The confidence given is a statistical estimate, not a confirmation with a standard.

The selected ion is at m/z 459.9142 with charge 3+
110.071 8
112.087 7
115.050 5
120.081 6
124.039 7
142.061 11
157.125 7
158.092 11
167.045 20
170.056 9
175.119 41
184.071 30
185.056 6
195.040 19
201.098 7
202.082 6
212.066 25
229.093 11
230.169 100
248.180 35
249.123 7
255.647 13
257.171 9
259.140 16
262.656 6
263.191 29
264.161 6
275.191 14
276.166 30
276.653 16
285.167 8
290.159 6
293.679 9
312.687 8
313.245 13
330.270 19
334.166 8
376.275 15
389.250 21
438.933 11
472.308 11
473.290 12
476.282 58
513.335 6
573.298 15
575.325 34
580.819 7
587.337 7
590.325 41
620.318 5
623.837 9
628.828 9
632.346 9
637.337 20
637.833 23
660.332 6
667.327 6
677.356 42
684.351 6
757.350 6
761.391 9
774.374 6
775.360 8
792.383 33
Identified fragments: imm R-NH3 at 112.087, y1-NH3 at 158.092, y1 at 175.119, internal-SN-H2O at 184.071, a2 at 201.098, internal-SN at 202.082, b2-NH3 at 212.066, b2 at 229.093, cleaved tag at 230.169, y2-NH3 at 259.140, y2 at 276.166, b3-NH3++ at 285.167, b3++ at 293.679, y3 at 389.250, internal-NK[+229.1629] at 472.308, internal-K[+229.1629]D at 473.290, y4 at 476.282, y5-NH3 at 573.298, y8++ at 575.325, internal-NK[+229.1629]D at 587.337, y5 at 590.325, y9-NH3++ at 623.837, y9++ at 632.346, y6-NH3 at 660.332, y6 at 677.356, b4-NH3 at 684.351, y7-H2O at 774.374, y7-NH3 at 775.360, y7 at 792.383
Ranked matches:
1. NNK[+229.1629]DSNSLTR - very high, 99%
Elemental formula: C52[13C]4H97N18[15N]O21
Precursor mass error: -0.2 ppm
Explained intensity: 61%
Species: Mus musculus
Residues the ladder does not order: none

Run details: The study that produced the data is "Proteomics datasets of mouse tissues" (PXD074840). Sample from Mus musculus. Experimental condition: strain: C57BL/6N; sex: male and female mixed in TMT set. Digest: trypsin. Acquired on Orbitrap Exploris 240 with HCD.